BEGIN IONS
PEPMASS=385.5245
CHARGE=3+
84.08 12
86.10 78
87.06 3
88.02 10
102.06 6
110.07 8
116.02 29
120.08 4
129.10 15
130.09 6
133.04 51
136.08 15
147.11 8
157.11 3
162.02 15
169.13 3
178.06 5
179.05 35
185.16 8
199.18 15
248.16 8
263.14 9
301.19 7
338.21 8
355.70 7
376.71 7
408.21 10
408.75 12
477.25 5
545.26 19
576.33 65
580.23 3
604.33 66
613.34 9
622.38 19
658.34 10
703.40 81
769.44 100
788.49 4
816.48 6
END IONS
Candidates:
  C[Carbamidomethyl]HGPAGIVDTK | highly likely
Modified residues: carbamidomethylation on C1 | Elemental formula: C48H79N15O16S | Monoisotopic mass: 1153.5550 Da | Matched intensity: 35% | Cleavages seen: 5 of 10 | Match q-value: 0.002 | From protein: DJ-1/PfpI domain-containing protein (NEMVEDRAFT_v1g231045, A7SWG9) | Neutral mass: 1153.552 Da
Matched peaks: 84.08 [imm. K-NH3], 86.10 [imm. L/I], 110.07 [imm. H], 129.10 [y1-H2O], 130.09 [y1-NH3], 133.04 [a1], 147.11 [y1], 178.06 [b3++], 248.16 [y2], 580.23 [b6], 703.40 [y7]

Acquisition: The material is from Nematostella vectensis. The peptides result from digestion with trypsin. Instrument of acquisition: Q Exactive. Fragment m/z values are singly charged equivalents where a charge could be assigned, and as recorded otherwise.